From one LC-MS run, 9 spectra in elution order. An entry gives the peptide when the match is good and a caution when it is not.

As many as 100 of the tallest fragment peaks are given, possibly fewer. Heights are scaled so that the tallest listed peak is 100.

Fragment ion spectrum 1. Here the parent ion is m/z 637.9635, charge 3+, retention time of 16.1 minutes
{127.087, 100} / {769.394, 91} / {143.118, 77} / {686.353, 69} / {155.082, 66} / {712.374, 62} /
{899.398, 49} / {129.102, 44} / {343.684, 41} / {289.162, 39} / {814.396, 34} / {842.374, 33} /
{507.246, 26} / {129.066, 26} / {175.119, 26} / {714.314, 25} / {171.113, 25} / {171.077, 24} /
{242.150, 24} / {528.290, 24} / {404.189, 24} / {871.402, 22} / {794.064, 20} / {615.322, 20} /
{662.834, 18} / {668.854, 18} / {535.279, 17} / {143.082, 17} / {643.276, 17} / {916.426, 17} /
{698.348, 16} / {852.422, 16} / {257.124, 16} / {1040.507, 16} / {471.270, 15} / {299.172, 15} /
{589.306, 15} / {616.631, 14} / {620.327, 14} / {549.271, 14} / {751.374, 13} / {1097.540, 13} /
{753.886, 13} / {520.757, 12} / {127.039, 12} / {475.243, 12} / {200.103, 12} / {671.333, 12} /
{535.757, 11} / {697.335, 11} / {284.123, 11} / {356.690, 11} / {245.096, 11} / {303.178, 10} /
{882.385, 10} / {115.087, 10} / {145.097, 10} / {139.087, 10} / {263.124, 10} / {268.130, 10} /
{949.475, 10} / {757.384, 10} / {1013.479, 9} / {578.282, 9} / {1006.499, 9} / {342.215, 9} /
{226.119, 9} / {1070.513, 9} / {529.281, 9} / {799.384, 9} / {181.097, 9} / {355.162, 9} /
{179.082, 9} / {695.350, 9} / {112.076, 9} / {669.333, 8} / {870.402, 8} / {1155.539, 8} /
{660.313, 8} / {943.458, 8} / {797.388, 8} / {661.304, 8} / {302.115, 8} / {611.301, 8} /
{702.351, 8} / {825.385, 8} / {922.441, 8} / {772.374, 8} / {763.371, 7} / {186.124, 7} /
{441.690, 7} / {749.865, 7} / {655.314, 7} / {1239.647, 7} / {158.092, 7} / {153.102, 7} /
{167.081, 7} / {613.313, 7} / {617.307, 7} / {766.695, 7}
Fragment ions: 175.119 [y1 +R], 303.178 [y3 +GA], 471.270 [y5 +PA], 528.290 [y6 +G], 615.322 [y7 +S], 712.374 [y8 +P], 356.690 [y8^2], 769.394 [y9 +G], 916.426 [y10 +M[+15.9949]], 1013.479 [y11 +P], 507.246 [y11^2], 1070.513 [y12 +G], 535.757 [y12^2], 870.402 [y19^2], 643.276 [b7], 714.314 [b8 +A], 842.374 [b9 +Q], 899.398 [b10 +G], 158.092 [y1-NH3], 695.350 [y8-NH3], 751.374 [y9-H2O], 475.243 [y11-CH4SO^2], 1006.499 [y12-CH4SO], 441.690 [b10-NH3^2], 871.402 [a10], 616.631 [p-CH4SO^3], 200.103 [internal AGA], 226.119 [internal GPA], 257.124 [internal GAQ], 302.115 [internal GPM[+15.9949]]
Leading candidate: GDRGEAGAQGPM[+15.9949]GPSGPAGAR
Confidence in the match: 85%
Alternative assignments: GDRGEAGAQGP[+15.9949]MGPSGPAGAR (confidence 10%)
Localization is not certain.
Error: +1.7 ppm; Cleavages seen: 13 of 20; Specificity: one end was not made by the enzyme

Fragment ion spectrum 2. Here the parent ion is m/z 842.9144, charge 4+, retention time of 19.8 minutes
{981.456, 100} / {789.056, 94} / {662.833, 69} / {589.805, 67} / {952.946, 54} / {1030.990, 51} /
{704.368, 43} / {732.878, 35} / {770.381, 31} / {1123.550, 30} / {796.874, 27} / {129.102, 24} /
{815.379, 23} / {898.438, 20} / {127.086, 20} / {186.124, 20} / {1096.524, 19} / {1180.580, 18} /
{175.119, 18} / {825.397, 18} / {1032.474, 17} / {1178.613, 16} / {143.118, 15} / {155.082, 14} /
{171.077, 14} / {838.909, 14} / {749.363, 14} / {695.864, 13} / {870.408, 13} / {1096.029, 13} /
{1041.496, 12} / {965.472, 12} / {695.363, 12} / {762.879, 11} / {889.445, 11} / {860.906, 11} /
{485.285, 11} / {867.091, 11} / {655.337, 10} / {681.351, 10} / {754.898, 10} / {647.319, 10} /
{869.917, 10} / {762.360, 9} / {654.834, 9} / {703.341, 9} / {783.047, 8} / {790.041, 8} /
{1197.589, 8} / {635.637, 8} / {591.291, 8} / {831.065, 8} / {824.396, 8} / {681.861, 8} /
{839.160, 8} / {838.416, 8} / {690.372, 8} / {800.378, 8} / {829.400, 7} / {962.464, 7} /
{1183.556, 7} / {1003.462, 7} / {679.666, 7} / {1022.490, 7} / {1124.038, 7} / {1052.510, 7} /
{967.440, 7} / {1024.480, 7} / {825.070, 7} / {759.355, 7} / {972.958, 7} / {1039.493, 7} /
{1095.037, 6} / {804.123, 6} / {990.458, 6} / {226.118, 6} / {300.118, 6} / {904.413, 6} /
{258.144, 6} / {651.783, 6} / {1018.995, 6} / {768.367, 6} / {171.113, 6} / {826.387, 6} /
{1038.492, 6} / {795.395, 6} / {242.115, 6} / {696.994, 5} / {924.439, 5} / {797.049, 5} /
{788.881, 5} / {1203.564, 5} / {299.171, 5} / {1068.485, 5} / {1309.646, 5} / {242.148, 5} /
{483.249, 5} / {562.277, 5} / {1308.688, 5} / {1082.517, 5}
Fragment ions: 175.119 [y1 +R], 795.395 [y8], 965.472 [y10 +P[+15.9949]G], 483.249 [y10^2], 1178.613 [y12 +GR], 589.805 [y12^2], 647.319 [y13^2 +D], 796.874 [y16^2 +P[+15.9949]GE], 860.906 [y18^2 +GA], 904.413 [y19^2 +S], 952.946 [y20^2 +P], 635.637 [y20^3], 981.456 [y21^2 +G], 1030.990 [y22^2 +V], 1095.037 [y23^2 +K], 749.363 [y24^3 +G], 824.396 [y26^3 +PQ], 867.091 [y28^3 +AG], 924.439 [y30^3 +GD], 171.113 [b2 +GL], 485.285 [b5 +TGR], 770.381 [b8 +P[+15.9949]GD], 898.438 [b10 +AG], 1123.550 [b12 +PQ], 562.277 [b12^2], 1180.580 [b13 +G], 1308.688 [b14 +K], 654.834 [b14^2], 704.368 [b15^2 +V], 732.878 [b16^2 +G], 1038.492 [b23^2], 1096.029 [b24^2 +D], 972.958 [y21-NH3^2], 1022.490 [y22-NH3^2], 695.363 [b15-H2O^2], 695.864 [b15-NH3^2], 143.118 [a2], 838.416 [p-H2O^4], 127.086 [internal GP-CO], 155.082 [internal GP], 171.077 [internal P[+15.9949]G], 186.124 [internal GK], 226.118 [internal PQ], 242.115 [internal GPS], 300.118 [internal P[+15.9949]GE], 655.337 [b14^2 iso1], 1096.524 [b24^2 iso1]
Leading candidate: GLTGRP[+15.9949]GDAGPQGKVGPSGAP[+15.9949]GEDGRP[+15.9949]GPP[+15.9949]GPQGAR
Confidence in the match: 60%

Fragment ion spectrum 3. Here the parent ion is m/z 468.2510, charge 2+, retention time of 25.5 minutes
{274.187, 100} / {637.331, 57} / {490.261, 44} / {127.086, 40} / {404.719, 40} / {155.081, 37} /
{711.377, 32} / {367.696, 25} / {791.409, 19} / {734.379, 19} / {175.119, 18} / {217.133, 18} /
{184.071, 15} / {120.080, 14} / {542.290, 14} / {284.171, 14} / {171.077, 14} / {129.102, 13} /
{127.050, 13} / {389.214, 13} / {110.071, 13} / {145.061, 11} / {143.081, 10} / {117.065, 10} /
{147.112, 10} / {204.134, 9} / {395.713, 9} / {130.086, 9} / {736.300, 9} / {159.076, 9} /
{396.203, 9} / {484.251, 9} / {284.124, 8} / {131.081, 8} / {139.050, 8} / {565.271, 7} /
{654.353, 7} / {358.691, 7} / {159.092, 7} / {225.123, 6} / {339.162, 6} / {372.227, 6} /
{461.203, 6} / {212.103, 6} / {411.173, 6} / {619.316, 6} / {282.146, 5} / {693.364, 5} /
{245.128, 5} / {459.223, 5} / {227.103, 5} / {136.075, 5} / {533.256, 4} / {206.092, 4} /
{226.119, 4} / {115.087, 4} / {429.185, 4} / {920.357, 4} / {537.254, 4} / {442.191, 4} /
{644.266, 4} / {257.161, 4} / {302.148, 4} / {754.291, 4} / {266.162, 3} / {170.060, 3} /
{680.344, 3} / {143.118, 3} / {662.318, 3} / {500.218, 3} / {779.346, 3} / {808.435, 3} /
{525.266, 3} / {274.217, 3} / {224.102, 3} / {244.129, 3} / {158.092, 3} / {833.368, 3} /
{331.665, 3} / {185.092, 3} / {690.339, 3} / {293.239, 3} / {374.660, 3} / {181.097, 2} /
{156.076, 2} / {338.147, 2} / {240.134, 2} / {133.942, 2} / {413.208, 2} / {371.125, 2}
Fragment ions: 147.112 [y1 +K], 284.171 [y2 +H], 413.208 [y3 +E], 484.251 [y4 +A], 654.353 [y6 +GL], 711.377 [y7 +G], 808.435 [y8 +P], 404.719 [y8^2], 225.123 [b2 +[+27.9949]-VP], 282.146 [b3 +G], 339.162 [b4 +G], 129.102 [y1-H2O], 130.086 [y1-NH3], 266.162 [y2-H2O], 637.331 [y6-NH3], 693.364 [y7-H2O], 791.409 [y8-NH3], 395.713 [y8-H2O^2], 396.203 [y8-NH3^2], 212.103 [internal PGG], 338.147 [internal AEH], 525.266 [internal PGGLAE], 110.071 [imm(H)]
Leading candidate: [+27.9949]-VPGGLAEHK
Confidence in the match: 85%
Error: +0.2 ppm; Cleavages seen: 8 of 8

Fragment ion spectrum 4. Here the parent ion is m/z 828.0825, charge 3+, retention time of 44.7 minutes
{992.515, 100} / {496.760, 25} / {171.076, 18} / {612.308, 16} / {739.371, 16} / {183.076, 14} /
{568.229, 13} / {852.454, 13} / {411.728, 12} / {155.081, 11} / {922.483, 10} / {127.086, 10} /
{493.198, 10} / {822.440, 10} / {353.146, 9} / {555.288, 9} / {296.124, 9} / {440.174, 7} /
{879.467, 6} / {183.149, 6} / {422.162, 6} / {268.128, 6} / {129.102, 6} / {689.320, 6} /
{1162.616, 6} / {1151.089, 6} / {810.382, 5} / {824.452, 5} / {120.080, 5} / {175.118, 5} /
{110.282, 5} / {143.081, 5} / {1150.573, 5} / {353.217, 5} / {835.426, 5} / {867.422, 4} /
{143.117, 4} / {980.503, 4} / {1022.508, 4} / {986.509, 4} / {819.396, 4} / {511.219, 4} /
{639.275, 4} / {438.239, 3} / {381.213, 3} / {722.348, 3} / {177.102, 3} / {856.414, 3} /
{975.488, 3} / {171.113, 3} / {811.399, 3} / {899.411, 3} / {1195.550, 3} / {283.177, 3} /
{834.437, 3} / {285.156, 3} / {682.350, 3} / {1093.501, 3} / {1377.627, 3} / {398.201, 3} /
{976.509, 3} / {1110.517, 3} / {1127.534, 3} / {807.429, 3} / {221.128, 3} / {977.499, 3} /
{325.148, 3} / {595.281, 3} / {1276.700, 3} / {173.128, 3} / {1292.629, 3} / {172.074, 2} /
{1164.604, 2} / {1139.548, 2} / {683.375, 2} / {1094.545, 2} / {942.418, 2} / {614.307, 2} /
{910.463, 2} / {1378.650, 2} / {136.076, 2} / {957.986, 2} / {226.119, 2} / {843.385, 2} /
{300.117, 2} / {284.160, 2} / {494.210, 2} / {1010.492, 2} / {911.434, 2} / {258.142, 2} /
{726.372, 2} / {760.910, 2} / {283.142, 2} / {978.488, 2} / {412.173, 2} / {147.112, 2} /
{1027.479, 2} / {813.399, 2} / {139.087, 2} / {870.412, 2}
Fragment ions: 175.118 [y1 +R], 555.288 [y5], 612.308 [y6 +G], 822.440 [y8 +PI], 411.728 [y8^2], 879.467 [y9 +G], 992.515 [y10 +P[+15.9949]], 496.760 [y10^2], 1162.616 [y12 +GI], 155.081 [b2 +GP], 268.128 [b3 +P[+15.9949]], 325.148 [b4 +G], 1377.627 [b16], 689.320 [b16^2], 595.281 [y6-NH3], 975.488 [y10-NH3], 870.412 [b20-H2O^2], 127.086 [a2], 143.081 [internal P[+15.9949]G-CO], 143.117 [internal GI-CO], 171.076 [internal P[+15.9949]G], 171.113 [internal GI], 284.160 [internal GIP[+15.9949]], 285.156 [internal NGI], 381.213 [internal IP[+15.9949]GP], 398.201 [internal NGIP[+15.9949]]
Leading candidate: GPP[+15.9949]GP[+15.9949]VGPSGKDGANGIP[+15.9949]GPIGP[+15.9949]P[+15.9949]GPR
Confidence in the match: 10%
Alternative assignments: GPP[+15.9949]GP[+15.9949]VGPSGKDGANGIP[+15.9949]GPIGPP[+15.9949]GP[+15.9949]R (confidence 10%); GPP[+15.9949]GPVGP[+15.9949]SGKDGANGIP[+15.9949]GPIGPP[+15.9949]GP[+15.9949]R (confidence 10%); GPP[+15.9949]GPVGP[+15.9949]SGKDGANGIP[+15.9949]GPIGP[+15.9949]P[+15.9949]GPR (confidence 10%)
Localization is not certain.

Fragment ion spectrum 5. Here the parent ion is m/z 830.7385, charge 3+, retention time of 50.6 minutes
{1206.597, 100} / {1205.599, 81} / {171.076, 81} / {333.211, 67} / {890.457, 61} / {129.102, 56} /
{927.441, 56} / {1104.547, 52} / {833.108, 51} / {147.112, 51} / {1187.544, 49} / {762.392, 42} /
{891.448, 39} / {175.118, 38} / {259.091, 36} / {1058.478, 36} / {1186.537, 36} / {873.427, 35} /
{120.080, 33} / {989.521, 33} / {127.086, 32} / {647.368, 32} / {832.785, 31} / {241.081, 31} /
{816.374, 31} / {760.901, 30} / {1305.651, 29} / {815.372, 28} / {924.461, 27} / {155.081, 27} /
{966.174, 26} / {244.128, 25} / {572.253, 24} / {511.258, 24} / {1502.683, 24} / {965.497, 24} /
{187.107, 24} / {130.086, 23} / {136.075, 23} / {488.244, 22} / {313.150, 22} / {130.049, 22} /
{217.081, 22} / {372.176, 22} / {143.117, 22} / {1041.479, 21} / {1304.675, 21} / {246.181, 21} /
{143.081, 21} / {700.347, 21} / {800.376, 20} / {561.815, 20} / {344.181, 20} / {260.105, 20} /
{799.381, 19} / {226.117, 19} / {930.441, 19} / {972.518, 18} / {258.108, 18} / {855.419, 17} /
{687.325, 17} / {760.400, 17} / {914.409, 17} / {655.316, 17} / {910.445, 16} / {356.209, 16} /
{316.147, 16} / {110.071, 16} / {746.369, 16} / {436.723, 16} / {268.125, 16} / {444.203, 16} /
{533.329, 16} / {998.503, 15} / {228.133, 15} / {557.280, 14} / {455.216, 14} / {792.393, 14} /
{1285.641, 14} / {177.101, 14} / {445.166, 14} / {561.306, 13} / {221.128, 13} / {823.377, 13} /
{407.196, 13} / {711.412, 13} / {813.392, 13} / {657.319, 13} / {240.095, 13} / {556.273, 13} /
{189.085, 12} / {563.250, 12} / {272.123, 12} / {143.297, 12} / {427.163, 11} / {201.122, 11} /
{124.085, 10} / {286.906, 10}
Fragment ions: 147.112 [y1 +K], 246.181 [y2 +V], 333.211 [y3 +S], 533.329 [y5 +SI], 647.368 [y6 +N], 762.392 [y7 +D], 890.457 [y8 +Q], 989.521 [y9 +V], 1104.547 [y10 +D], 1205.599 [y11 +T], 1304.675 [y12 +V], 130.049 [b1 +[+27.9949]-T], 259.091 [b2 +E], 372.176 [b3 +I], 799.381 [b7], 927.441 [b8 +Q], 1058.478 [b9 +M], 1186.537 [b10 +Q], 129.102 [y1-H2O], 130.086 [y1-NH3], 873.427 [y8-NH3], 436.723 [y8-H2O^2], 241.081 [b2-H2O], 455.216 [b8-H2O^2], 344.181 [a3], 313.150 [internal PSQ], 316.147 [internal VTD], 445.166 [internal QDNS], 1187.544 [b10 iso1], 1206.597 [y11 iso1]
Leading candidate: [+27.9949]-TEIDKPSQMQVTDVQDNSISVK
Confidence in the match: 90%
Error: -0.8 ppm; Cleavages seen: 17 of 21

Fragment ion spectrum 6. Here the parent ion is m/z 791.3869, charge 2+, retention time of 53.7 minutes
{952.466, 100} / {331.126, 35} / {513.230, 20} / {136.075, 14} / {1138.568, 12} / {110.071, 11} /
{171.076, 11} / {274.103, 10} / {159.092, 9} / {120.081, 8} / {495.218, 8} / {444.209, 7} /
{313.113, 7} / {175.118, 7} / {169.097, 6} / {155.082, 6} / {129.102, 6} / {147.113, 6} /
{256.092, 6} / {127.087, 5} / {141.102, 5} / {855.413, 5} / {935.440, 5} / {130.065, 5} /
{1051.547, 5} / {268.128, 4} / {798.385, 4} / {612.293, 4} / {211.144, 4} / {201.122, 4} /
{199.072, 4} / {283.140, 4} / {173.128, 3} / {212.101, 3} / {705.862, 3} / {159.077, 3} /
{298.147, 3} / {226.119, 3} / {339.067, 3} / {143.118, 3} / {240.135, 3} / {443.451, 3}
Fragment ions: 175.118 [y1 +R], 798.385 [y8], 855.413 [y9 +G], 952.466 [y10 +P], 1138.568 [y12 +SV], 274.103 [b3 +[+27.9949]-STG], 331.126 [b4 +G], 444.209 [b5 +I], 935.440 [y10-NH3], 199.072 [b2-H2O], 256.092 [b3-H2O], 313.113 [b4-H2O], 513.230 [b6-H2O], 612.293 [b7-H2O], 127.087 [internal PG-CO], 155.082 [internal PG], 159.077 [internal TG], 173.128 [internal IS-CO], 201.122 [internal IS]
Leading candidate: [+27.9949]-STGGISVPGPMGPSGPR
Confidence in the match: 85%
Error: -1.5 ppm; Cleavages seen: 7 of 16

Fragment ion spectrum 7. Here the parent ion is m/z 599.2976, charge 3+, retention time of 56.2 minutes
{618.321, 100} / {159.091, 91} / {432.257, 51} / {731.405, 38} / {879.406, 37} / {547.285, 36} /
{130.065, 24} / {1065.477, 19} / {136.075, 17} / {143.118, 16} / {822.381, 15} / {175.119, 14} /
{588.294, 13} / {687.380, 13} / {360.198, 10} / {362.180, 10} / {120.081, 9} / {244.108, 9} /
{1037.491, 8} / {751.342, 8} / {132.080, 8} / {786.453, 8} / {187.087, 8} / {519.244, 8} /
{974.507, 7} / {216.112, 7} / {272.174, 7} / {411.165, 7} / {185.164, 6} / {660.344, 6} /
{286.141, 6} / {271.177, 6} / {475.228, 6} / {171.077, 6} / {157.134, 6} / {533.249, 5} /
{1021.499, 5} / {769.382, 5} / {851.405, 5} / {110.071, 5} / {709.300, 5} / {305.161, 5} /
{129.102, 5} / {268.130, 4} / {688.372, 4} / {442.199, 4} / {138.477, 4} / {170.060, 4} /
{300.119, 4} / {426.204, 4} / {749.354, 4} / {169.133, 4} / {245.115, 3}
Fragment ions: 175.119 [y1 +R], 432.257 [y4 +GSL], 547.285 [y5 +D], 618.321 [y6 +A], 731.405 [y7 +L], 974.507 [y9 +GW], 286.141 [b3 +GLD], 751.342 [b6 +K[+14.0157]C[+57.0215]Y], 822.381 [b7 +A], 879.406 [b8 +G], 1065.477 [b9 +W], 533.249 [b9^2], 271.177 [y2-NH3], 268.130 [b3-H2O], 143.118 [a2], 851.405 [a8], 1037.491 [a9], 216.112 [internal GW-CO], 244.108 [internal GW], 136.075 [imm(Y)], 159.091 [imm(W)]
Leading candidate: GLDK[+14.0157]C[+57.0215]YAGWLADGSLR
Confidence in the match: 85%
Error: -0.7 ppm; Cleavages seen: 9 of 15

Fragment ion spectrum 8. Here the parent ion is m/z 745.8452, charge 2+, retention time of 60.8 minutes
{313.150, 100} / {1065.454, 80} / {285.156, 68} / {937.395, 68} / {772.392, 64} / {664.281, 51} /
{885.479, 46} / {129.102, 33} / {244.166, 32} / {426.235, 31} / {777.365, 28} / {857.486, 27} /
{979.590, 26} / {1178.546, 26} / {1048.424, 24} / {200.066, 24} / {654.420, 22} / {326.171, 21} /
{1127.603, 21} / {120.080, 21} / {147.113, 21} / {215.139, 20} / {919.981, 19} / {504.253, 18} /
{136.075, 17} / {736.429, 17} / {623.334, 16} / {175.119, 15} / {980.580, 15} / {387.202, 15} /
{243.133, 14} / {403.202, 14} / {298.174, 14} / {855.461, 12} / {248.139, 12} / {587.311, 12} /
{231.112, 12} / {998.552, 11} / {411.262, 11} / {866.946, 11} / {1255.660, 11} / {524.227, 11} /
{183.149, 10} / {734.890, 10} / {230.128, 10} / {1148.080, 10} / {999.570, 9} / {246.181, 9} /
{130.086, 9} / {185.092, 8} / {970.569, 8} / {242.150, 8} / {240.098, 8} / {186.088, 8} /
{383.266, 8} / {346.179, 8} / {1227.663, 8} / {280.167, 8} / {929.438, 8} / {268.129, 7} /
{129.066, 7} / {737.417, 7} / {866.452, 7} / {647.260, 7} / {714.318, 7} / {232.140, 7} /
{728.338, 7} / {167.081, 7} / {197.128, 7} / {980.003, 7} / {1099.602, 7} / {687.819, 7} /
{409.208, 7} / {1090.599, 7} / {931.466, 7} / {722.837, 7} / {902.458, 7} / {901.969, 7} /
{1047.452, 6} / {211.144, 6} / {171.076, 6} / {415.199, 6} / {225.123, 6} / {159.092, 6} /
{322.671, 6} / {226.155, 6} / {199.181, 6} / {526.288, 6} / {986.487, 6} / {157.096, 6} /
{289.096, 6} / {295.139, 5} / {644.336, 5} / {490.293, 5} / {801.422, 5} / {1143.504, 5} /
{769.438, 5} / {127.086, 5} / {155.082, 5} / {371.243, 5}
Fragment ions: 175.119 [y1 +R], 232.140 [y2 +G], 346.179 [y3 +N], 403.202 [y4 +G], 504.253 [y5 +T], 664.281 [y6 +C[+57.0215]], 777.365 [y7 +I], 937.395 [y8 +C[+57.0215]], 1065.454 [y9 +Q], 1178.546 [y10 +L], 200.066 [b2 +[+27.9949]-GN], 313.150 [b3 +L], 426.235 [b4 +L], 714.318 [b6 +QC[+57.0215]], 647.260 [y6-NH3], 1047.452 [y9-H2O], 1048.424 [y9-NH3], 524.227 [y9-H2O^2], 295.139 [b3-H2O], 409.208 [b4-NH3], 285.156 [a3]
Leading candidate: [+27.9949]-GNLLQC[+57.0215]IC[+57.0215]TGNGR
Confidence in the match: 85%
Error: -0.5 ppm; Cleavages seen: 11 of 12

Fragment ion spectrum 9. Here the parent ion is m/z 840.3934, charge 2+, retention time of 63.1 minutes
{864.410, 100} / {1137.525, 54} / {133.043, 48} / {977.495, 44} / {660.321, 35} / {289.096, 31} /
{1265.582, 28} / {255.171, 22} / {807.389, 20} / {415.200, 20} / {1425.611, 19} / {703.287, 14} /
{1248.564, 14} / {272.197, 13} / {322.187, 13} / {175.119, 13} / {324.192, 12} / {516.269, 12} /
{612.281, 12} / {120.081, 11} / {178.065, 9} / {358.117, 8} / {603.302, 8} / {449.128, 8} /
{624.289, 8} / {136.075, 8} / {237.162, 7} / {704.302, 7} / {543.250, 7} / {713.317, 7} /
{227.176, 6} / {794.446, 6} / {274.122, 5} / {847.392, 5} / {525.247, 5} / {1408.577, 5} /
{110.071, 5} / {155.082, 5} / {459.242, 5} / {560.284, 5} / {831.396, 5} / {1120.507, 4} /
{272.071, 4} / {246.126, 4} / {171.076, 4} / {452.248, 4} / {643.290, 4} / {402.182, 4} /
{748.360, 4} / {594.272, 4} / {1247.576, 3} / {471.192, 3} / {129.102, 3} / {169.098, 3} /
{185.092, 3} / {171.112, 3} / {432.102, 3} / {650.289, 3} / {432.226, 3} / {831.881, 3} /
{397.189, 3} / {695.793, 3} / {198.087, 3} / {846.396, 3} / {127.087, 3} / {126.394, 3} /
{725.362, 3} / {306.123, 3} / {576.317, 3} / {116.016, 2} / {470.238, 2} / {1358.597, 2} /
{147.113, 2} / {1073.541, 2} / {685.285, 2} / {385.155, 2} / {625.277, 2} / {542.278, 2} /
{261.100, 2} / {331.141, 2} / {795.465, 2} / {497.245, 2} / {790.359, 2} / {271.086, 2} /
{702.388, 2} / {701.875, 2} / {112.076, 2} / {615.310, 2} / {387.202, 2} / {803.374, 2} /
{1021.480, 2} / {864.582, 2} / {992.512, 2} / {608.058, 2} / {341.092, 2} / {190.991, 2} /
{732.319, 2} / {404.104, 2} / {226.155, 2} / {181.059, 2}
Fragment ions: 175.119 [y1 +R], 322.187 [y2 +F], 459.242 [y3 +H], 516.269 [y4 +G], 603.302 [y5 +S], 660.321 [y6 +G], 807.389 [y7 +F], 864.410 [y8 +G], 977.495 [y9 +L], 1137.525 [y10 +C[+57.0215]], 1265.582 [y11 +Q], 1425.611 [y12 +C[+57.0215]], 713.317 [y12^2], 255.171 [b2 +[+27.9949]-LL], 415.200 [b3 +C[+57.0215]], 703.287 [b5 +QC[+57.0215]], 1358.597 [b12], 643.290 [y6-NH3], 790.359 [y7-NH3], 846.396 [y8-H2O], 847.392 [y8-NH3], 1120.507 [y10-NH3], 1247.576 [y11-H2O], 1248.564 [y11-NH3], 624.289 [y11-H2O^2], 1408.577 [y12-NH3], 704.302 [y12-H2O^2], 237.162 [b2-H2O], 397.189 [b3-H2O], 525.247 [b4-H2O], 685.285 [b5-H2O], 227.176 [a2], 387.202 [a3], 831.881 [p-NH3^2], 171.112 [internal LG], 246.126 [internal LC[+57.0215]-CO], 261.100 [internal C[+57.0215]Q-CO], 274.122 [internal LC[+57.0215]], 289.096 [internal C[+57.0215]Q], 331.141 [internal C[+57.0215]LG], 402.182 [internal LC[+57.0215]Q], 449.128 [internal C[+57.0215]QC[+57.0215]], 110.071 [imm(H)], 120.081 [imm(F)], 133.043 [imm(C(cam))]
Leading candidate: [+27.9949]-LLC[+57.0215]QC[+57.0215]LGFGSGHFR
Confidence in the match: 85%
Error: +0.9 ppm; Cleavages seen: 12 of 13

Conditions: The sample analysed here came from Homo sapiens. Degenerated human intervertebral disc tissues from patients undergoing surgery for low back pain were graded histologically as mild or severe degeneration. Label-free proteomics compared protein abundance between the two groups, with matched plasma also analysed. FFPE sections lysed in SDS/TEAB, sonicated, S-Trap trypsin digestion, R3 desalting; nanoLC (UltiMate 3000) on Q Exactive HF Orbitrap, DDA, label-free. Sample details: material: intervertebral disc; clinical group: degenerative disc disease. Cleaved with trypsin. Instrument and fragmentation method: Q Exactive HF, HCD.